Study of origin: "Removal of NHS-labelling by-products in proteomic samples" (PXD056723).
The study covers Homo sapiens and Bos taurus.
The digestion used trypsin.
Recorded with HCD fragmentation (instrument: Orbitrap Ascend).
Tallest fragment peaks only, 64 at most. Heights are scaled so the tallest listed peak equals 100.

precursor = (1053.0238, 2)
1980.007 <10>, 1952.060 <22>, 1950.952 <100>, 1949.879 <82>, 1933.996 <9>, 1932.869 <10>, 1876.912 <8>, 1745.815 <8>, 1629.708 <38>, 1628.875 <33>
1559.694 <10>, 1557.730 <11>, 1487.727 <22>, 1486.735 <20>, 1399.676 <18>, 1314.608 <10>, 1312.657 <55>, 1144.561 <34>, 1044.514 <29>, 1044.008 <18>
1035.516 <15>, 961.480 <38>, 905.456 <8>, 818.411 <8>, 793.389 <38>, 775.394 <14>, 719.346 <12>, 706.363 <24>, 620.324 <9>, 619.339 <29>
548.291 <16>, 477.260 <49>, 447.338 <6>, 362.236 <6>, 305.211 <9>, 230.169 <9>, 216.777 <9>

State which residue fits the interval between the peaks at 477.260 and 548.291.
The difference is 71.031, which corresponds to alanine (A), residue mass 71.037.

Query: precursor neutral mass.
A neutral mass of 2104.033 Da follows from (m/z − 1.00728) × 2.

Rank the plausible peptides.
[TMTpro]-GDAASSPAPAASVGSSQGGAR
Chance of being right: 99%
Other candidates: n/a

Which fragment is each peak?
y8 (719.35); y9 (818.41); y10 (905.46); y13 (1144.56); y15 (1312.66); y16 (1399.68); y17 (1486.74); b1 (362.24); b2 (477.26); b3 (548.29); b4 (619.34); b5 (706.36); b6 (793.39); b8 (961.48); b6-H2O (775.39); precursor-H2O 2+ (1044.01); precursor-NH3 2+ (1044.51); tag ion (305.21); y17 iso1 (1487.73)

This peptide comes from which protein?
Chromosome transmission fidelity protein 18 homolog (CHTF18, Q8WVB6, Homo sapiens), residues 59 to 79.

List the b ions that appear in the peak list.
b1, b2, b3, b4, b5, b6 and b8.

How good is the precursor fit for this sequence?
Referenced to the computed m/z of 1053.0308, the error is -6.6 ppm.

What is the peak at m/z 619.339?
What appears at m/z 619.339 is b4, namely the first 4 residues (GDAA), charge 1+.